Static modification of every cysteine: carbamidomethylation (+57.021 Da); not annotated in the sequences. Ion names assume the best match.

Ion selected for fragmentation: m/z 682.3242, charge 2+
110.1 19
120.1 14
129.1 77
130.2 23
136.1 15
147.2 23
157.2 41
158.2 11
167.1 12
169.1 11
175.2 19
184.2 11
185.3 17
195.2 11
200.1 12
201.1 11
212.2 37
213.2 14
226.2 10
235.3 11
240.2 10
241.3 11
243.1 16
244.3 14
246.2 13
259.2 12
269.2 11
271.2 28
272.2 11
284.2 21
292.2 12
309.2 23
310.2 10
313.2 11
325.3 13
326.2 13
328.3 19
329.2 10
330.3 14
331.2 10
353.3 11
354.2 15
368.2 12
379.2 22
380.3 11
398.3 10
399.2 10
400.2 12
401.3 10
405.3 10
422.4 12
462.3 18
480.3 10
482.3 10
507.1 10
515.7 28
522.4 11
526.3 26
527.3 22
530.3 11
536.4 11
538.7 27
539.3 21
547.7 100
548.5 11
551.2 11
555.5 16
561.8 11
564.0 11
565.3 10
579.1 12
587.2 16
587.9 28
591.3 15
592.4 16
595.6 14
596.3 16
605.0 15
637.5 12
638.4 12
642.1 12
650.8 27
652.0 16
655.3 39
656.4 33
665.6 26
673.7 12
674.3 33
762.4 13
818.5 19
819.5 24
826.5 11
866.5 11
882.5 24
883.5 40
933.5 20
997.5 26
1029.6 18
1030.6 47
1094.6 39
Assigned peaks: 175.2 = y1, 379.2 = y3, 526.3 = y4, 655.3 = y5, 882.5 = y8, 547.7 = y10++, 157.2 = b2, 271.2 = b3, 368.2 = b4, 482.3 = b5, 539.3 = b6, 596.3 = b7, 129.1 = a2, 243.1 = a3, 673.7 = precursor-H2O++, 674.3 = precursor-NH3++, 120.1 = imm F
Ranking: {"GVNPNGGIEFGM[+15.9949]R": "99%"}
Mods: oxidation on M12 | Chemical formula: C57H90N18O19S | Calculated monoisotopic mass: 1362.6350 Da | Mass error: -0.9 ppm | Explained intensity: 28% | Bonds covered: 10 of 12 | Precursor neutral mass: 1362.634 Da | Residues the ladder does not order: G1-V2, G11-M12

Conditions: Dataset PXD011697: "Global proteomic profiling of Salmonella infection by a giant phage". The sample: organism: Salmonella enterica serovar Typhimurium; material: cells; medium: M9CA medium with glucose. Proteolysis: trypsin. Mass spectrometer used: Orbitrap Fusion Lumos. Expect fragment mass errors of up to 0.5 m/z.